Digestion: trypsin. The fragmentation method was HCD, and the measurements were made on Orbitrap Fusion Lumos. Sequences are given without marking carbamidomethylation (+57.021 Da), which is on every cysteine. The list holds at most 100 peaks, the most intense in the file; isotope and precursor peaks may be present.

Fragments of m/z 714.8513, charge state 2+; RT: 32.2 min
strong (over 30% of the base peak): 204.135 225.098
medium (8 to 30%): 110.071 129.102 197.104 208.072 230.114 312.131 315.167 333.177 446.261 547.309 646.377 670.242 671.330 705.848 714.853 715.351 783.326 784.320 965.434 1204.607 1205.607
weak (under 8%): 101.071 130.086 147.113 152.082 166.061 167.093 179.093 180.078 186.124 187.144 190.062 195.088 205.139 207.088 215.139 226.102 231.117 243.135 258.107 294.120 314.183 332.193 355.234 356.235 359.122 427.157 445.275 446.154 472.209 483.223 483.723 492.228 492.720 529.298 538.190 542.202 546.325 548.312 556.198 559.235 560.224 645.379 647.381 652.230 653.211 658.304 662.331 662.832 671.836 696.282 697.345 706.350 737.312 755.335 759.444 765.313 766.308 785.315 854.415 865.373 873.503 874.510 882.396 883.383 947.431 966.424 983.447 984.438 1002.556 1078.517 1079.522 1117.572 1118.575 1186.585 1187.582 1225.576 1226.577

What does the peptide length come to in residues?
The peptide is 13 residues long.

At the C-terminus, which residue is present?
Lysine, K.

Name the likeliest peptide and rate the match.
{"SHSDENIVTLQ(+0.98)GK": "secure"}

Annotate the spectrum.
110.07  imm H
129.10  y_1-H2O
130.09  y_1-NH3
147.11  y_1
186.12  y_2-H2O
187.14  int. TL-CO
197.10  a_2
204.14  y_2
205.14  y_2 isotope
207.09  b_2-H2O
215.14  int. TL
225.10  b_2
226.10  b_2 isotope
243.14  int. LQ(+0.98)
294.12  b_3-H2O
312.13  b_3
315.17  y_3-H2O
333.18  y_3
359.12  int. DEN
427.16  b_4
446.15  int. SDEN
446.26  y_4
483.22  b_9-H2O 2+
483.72  b_9-H2O 2+ isotope
492.23  b_9 2+
529.30  y_5-H2O
538.19  b_5-H2O
547.31  y_5
548.31  y_5 isotope
556.20  b_5
646.38  y_6
647.38  y_6 isotope
652.23  b_6-H2O
653.21  b_6-NH3
662.33  y_12-H2O 2+
662.83  y_12-H2O 2+ isotope
670.24  b_6
671.33  y_12 2+
671.84  y_12 2+ isotope
705.85  p-H2O 2+
706.35  p-H2O 2+ isotope
714.85  p 2+
715.35  p 2+ isotope
755.34  a_7
765.31  b_7-H2O
783.33  b_7
865.37  b_8-NH3
873.50  y_8
874.51  y_8 isotope
882.40  b_8
965.43  b_9-H2O
966.42  b_9-NH3
983.45  b_9
1002.56  y_9
1078.52  b_10-H2O
1079.52  b_10-H2O isotope
1117.57  y_10
1118.58  y_10 isotope
1204.61  y_11
1205.61  y_11 isotope
1225.58  b_11
1226.58  b_11 isotope

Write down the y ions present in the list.
y1, y2, y3, y4, y5, y6, y8, y9, y10, y11 and y12.

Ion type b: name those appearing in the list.
b2, b3, b4, b5, b6, b7, b8, b9 and b11.

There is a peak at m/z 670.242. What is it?
What appears at m/z 670.242 is b_6, namely the first 6 residues (SHSDEN), charge 1+.

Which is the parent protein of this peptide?
Serine-repeat antigen protein 6 (SERA6, Q9TY96), residues 456 to 468.